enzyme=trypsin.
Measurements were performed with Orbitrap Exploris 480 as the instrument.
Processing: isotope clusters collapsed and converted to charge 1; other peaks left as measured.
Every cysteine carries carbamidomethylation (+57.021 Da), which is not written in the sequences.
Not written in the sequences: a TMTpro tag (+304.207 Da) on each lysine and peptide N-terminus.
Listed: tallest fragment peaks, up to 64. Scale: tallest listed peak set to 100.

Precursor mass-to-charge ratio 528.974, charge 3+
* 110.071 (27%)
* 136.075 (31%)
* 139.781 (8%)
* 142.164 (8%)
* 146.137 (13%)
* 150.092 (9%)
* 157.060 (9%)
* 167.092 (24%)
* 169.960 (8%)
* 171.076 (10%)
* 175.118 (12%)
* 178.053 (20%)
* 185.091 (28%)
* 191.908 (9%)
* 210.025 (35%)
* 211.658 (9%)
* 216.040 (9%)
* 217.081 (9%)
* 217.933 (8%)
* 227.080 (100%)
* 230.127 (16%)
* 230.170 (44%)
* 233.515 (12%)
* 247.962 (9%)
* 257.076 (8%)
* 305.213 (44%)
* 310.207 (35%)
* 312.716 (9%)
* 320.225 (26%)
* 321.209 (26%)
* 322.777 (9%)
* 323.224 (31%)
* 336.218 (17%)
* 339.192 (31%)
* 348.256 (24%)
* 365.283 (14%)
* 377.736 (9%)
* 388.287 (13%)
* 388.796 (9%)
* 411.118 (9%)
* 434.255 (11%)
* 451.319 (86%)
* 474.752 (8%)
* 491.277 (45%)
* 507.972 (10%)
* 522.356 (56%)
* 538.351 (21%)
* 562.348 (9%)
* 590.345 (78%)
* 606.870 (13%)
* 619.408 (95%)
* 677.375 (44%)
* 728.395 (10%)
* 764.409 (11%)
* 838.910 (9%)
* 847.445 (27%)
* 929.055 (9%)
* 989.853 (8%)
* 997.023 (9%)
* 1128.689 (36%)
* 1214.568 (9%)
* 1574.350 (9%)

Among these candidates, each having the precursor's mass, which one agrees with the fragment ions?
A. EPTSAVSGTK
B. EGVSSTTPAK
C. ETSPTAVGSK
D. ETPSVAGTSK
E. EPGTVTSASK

EGVSSTTPAK, listed as B. b and y ions matched to peaks: 2 for A, 9 for B, 3 for C, 3 for D and 3 for E.

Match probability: 99%
Marked peaks: 305.213 [cleaved tag] | 310.207 [y3²⁺] | 434.255 [b1] | 451.319 [y1] | 491.277 [b2] | 522.356 [y2] | 562.348 [a3] | 590.345 [b3] | 619.408 [y3] | 677.375 [b4] | 764.409 [b5] | 847.445 [b6-H2O]